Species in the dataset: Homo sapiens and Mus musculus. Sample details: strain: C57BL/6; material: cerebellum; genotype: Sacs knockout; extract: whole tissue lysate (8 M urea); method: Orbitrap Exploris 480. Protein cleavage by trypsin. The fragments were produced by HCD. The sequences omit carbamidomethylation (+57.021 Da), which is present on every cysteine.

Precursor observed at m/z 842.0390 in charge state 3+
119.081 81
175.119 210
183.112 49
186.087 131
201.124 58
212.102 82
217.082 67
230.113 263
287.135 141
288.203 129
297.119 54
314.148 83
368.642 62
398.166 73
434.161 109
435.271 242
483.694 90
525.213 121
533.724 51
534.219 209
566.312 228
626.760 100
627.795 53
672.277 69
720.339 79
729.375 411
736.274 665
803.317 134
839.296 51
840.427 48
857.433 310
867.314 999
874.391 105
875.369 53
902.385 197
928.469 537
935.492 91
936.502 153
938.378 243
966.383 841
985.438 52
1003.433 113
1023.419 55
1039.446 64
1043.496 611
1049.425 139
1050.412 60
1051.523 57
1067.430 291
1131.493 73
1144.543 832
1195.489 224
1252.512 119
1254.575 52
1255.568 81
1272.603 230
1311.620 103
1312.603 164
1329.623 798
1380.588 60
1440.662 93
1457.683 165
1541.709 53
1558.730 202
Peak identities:
y1 175.12
int. VT-H2O 183.11
int. QG 186.09
int. VT 201.12
int. TQ-H2O 212.10
int. TD 217.08
int. TQ 230.11
int. TQG 287.14
y2 288.20
int. QGQ 314.15
b6++ 368.64
b7++ 434.16
y3 435.27
b8++ 483.69
b9-H2O++ 525.21
b9++ 534.22
y4 566.31
b11++ 626.76
y10-H2O++ 627.80
b6-CH4SO 672.28
y12-H2O++ 720.34
y5 729.38
b6 736.27
b7-CH4SO 803.32
y6 857.43
b7 867.31
b8-CH4SO 902.39
y7 928.47
b8 966.38
b9-CH4SO 1003.43
y8 1043.50
b9-H2O 1049.43
b9-NH3 1050.41
b9 1067.43
b10-CH4SO 1131.49
y9 1144.54
b10 1195.49
b11 1252.51
y10-NH3 1255.57
y10 1272.60
y11-H2O 1311.62
y11-NH3 1312.60
y11 1329.62
y12-NH3 1440.66
y12 1457.68
y13-NH3 1541.71
y13 1558.73
Likeliest peptide: MRDM[+15.9949]GEMVTQGQTDAQYMFLR
Chance of being right: 60%
Alternatives: M[+15.9949]RDMGEMVTQGQTDAQYMFLR, 35%
The doubt is over which residue is modified.
Precursor neutral mass: 2523.095 Da